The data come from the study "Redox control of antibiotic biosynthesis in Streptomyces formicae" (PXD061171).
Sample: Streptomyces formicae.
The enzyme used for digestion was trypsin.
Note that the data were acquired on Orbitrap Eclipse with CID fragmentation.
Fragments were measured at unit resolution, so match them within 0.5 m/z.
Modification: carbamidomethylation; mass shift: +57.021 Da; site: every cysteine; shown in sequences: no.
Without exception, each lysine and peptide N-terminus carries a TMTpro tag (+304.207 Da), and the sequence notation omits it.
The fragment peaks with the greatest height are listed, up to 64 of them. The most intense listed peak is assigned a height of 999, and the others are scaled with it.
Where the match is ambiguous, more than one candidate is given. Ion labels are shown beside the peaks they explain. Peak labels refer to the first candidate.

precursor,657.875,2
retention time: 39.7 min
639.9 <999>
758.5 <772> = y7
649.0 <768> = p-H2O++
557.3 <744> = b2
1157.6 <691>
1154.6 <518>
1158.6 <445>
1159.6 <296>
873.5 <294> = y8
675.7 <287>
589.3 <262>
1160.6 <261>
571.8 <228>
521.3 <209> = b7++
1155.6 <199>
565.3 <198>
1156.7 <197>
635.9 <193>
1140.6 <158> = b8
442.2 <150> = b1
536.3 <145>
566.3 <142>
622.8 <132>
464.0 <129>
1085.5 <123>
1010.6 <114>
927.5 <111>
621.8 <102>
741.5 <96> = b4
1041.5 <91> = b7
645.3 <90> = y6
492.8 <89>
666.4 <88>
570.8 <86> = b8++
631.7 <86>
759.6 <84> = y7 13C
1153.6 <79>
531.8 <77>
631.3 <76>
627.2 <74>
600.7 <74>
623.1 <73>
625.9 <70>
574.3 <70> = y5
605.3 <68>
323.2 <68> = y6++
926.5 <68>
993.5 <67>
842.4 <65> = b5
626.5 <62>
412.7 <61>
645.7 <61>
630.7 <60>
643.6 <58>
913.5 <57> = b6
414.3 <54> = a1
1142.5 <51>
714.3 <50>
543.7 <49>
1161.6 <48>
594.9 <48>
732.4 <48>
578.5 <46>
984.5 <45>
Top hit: HDLATAQVR (prob. 0.99)
Modifications: only the fixed ones | Molecular formula: C50[13C]7H96N16[15N]2O17 | Matched intensity: 34% | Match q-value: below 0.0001 | Organism: Streptomyces formicae | Observed mass: 1313.735 Da | Stretches of unproven order: none